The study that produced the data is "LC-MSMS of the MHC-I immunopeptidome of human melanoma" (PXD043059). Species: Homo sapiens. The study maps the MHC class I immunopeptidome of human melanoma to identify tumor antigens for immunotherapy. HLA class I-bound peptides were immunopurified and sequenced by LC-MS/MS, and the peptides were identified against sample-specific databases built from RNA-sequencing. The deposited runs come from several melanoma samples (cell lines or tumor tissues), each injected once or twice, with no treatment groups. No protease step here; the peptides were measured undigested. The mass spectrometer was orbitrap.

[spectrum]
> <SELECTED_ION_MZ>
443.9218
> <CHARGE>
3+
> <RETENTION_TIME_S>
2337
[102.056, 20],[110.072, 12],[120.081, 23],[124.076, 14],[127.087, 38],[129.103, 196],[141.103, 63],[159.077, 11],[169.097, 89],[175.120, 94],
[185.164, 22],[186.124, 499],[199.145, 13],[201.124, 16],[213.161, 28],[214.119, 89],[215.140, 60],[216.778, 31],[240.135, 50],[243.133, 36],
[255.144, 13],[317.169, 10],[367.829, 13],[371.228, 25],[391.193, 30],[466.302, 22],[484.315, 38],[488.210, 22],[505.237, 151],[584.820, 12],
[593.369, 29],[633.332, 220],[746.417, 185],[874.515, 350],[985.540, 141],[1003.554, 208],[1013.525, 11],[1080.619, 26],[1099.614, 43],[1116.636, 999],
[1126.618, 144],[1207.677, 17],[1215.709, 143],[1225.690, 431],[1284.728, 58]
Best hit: NVLEKLKNSER
Match confidence: 0.99
Chemical formula: C56H100N18O19
Monoisotopic mass: 1328.7412 Da
Error: +1.8 ppm
Share of listed intensity explained: 72%
Cleavages seen: 9 of 10
Protein's organism: Homo sapiens
Observed mass: 1328.744 Da
Assignments: 102.056 -> immonium E, 175.120 -> y1+, 185.164 -> int VL-CO, 186.124 -> a2+, 213.161 -> int VL, 214.119 -> b2+, 215.140 -> int LE-CO, 243.133 -> int LE, 317.169 -> y5++, 371.228 -> int LEK, 391.193 -> y3+, 484.315 -> int LEKL, 488.210 -> y4-NH3+, 505.237 -> y4+, 633.332 -> y5+, 746.417 -> y6+, 874.515 -> y7+, 985.540 -> y8-H2O+, 1003.554 -> y8+, 1099.614 -> y9-NH3+, 1116.636 -> y9+, 1215.709 -> y10+